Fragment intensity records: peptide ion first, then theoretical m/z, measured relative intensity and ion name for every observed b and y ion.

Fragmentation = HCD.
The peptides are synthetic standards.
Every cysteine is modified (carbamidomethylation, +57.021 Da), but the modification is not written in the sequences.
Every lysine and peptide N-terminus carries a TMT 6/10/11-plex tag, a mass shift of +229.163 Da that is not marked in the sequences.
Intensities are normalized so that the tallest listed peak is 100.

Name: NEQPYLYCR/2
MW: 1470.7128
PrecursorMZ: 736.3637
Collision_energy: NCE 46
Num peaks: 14
175.119 43 y1+
335.150 11 y2+
344.213 49 b1+
473.256 66 b2+
498.213 9 y3+
601.314 100 b3+
611.297 7 y4+
698.367 13 b4+
774.360 4 y5+
861.430 14 b5+
871.413 12 y6+
974.514 1 b6+
999.472 3 y7+
1128.514 2 y8+

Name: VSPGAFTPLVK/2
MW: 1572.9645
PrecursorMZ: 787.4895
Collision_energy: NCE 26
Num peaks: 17
329.239 84 b1+
376.276 57 y1+
416.271 100 b2+
475.344 16 y2+
570.345 4 b4+
579.858 9 y9++
623.374 22 y10++
641.382 19 b5+
685.481 71 y4+
889.498 41 b7+
933.597 17 y6+
1004.634 5 y7+
1061.656 7 y8+
1099.635 13 b9+
1158.708 80 y9+
1198.703 28 b10+
1245.740 62 y10+

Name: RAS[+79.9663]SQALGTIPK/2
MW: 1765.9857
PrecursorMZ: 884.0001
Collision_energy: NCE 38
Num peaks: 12
376.276 15 y1+
386.271 14 b1+
457.308 3 b2+
473.328 100 y2+
586.413 6 y3+
687.460 3 y4+
744.482 8 y5+
857.566 3 y6+
928.603 2 y7+
1023.519 2 b7+
1056.661 2 y8+
1143.693 2 y9+

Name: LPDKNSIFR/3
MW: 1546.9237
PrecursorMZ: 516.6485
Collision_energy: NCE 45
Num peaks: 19
175.119 100 y1+
322.187 15 y2+
343.254 82 b1+
435.271 8 y3+
440.307 2 b2+
456.800 33 b4++
497.306 29 y6++
513.821 33 b5++
522.303 13 y4+
554.819 3 y7++
555.334 36 b3+
557.337 26 b6++
603.346 40 y8++
613.879 2 b7++
636.346 10 y5+
687.413 4 b8++
993.604 4 y6+
1108.631 2 y7+
1205.684 6 y8+

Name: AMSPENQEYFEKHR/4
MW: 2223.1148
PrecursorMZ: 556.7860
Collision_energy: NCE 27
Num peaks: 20
175.119 6 y1+
301.207 5 b1+
312.178 2 y2+
335.222 4 y3++
370.208 3 y6+++
399.743 5 y4++
432.248 19 b2+
455.909 2 y8+++
473.277 22 y5++
493.923 7 y9+++
519.280 100 b3+
554.809 77 y6++
569.288 12 y11+++
619.330 74 y7++
683.359 38 y8++
740.381 57 y9++
745.375 36 b5+
804.902 10 y10++
853.428 3 y11++
859.418 8 b6+

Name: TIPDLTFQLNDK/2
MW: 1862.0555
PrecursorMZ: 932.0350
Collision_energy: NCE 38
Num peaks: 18
331.218 100 b1+
376.276 64 y1+
444.302 63 b2+
491.303 10 y2+
605.346 15 y3+
656.382 25 b4+
718.430 11 y4+
769.466 5 b5+
846.488 6 y5+
870.513 5 b6+
993.557 6 y6+
1017.582 2 b7+
1094.604 4 y7+
1145.640 3 b8+
1207.688 5 y8+
1258.724 1 b9+
1419.768 11 y10+
1487.794 2 b11+

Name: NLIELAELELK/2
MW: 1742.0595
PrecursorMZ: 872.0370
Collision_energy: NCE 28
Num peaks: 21
344.213 50 b1+
376.276 89 y1+
457.297 83 b2+
489.360 78 y2+
570.381 100 b3+
618.402 56 y3+
699.424 94 b4+
700.434 28 y10++
731.486 61 y4+
812.508 78 b5+
860.529 61 y5+
883.545 56 b6+
931.566 89 y6+
1012.588 67 b7+
1044.650 50 y7+
1125.672 44 b8+
1173.693 78 y8+
1254.714 56 b9+
1286.777 50 y9+
1367.798 22 b10+
1399.861 22 y10+

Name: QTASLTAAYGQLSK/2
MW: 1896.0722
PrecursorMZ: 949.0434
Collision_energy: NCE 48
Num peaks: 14
358.229 100 b1+
376.276 38 y1+
459.276 52 b2+
463.308 29 y2+
530.314 43 b3+
576.392 11 y3+
617.346 54 b4+
704.450 3 y4+
730.430 19 b5+
761.472 5 y5+
831.477 15 b6+
902.514 7 b7+
924.535 3 y6+
973.552 4 b8+

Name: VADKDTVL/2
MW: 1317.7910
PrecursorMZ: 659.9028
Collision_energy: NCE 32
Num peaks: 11
231.170 2 y2+
329.239 19 b1+
400.276 6 b2+
436.784 5 b4++
494.297 100 b5++
515.303 29 b3+
544.821 37 b6++
594.355 53 b7++
804.503 13 y5+
919.530 3 y6+
990.567 10 y7+